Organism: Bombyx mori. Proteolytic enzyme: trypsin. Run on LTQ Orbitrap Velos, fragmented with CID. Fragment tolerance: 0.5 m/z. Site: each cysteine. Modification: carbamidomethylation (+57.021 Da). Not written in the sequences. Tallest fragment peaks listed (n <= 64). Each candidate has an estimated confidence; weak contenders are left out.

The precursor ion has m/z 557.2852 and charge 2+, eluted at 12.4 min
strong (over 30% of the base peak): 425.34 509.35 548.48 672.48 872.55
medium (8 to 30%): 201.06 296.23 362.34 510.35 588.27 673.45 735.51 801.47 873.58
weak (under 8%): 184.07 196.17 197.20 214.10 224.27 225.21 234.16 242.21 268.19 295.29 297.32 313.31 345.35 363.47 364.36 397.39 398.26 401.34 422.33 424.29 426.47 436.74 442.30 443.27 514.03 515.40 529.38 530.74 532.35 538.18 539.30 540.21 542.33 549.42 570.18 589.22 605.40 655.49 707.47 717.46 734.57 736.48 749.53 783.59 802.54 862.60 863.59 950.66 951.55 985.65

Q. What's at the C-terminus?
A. Lysine, K.

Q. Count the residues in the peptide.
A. 9 residues.

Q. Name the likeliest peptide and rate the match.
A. QIAEYFQSK
Est. probability: 99%
Other candidates: n/a

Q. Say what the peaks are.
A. 548.48 parent-H2O 2+ | 672.48 y5 | 509.35 y4 | 872.55 y7 | 425.34 b4-NH3 | 673.45 y5 M+1 | 296.23 b3-NH3 | 801.47 y6 | 873.58 y7 M+1 | 588.27 b5-NH3 | 362.34 y3 | 735.51 b6-NH3 | 510.35 y4 M+1 | 234.16 y2 | 242.21 b2 | 589.22 b5-NH3 M+1 | 802.54 y6 M+1 | 214.10 a2 | 424.29 b4-H2O | 426.47 b4-NH3 M+1 | 863.59 b7-NH3 | 225.21 b2-NH3 | 345.35 y3-NH3 | 736.48 b6-NH3 M+1 | 295.29 b3-H2O | 655.49 y5-NH3 | 313.31 b3 | 436.74 y7 2+ | 363.47 y3 M+1

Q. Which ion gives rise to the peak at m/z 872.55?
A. At m/z 872.55: y7, corresponding to the last 7 residues (AEYFQSK), charge 1+.

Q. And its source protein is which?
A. Protein arginine N-methyltransferase (A0A8R1WIE9), residues 338 to 346.

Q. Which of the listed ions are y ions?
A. y2, y3, y4, y5, y6 and y7.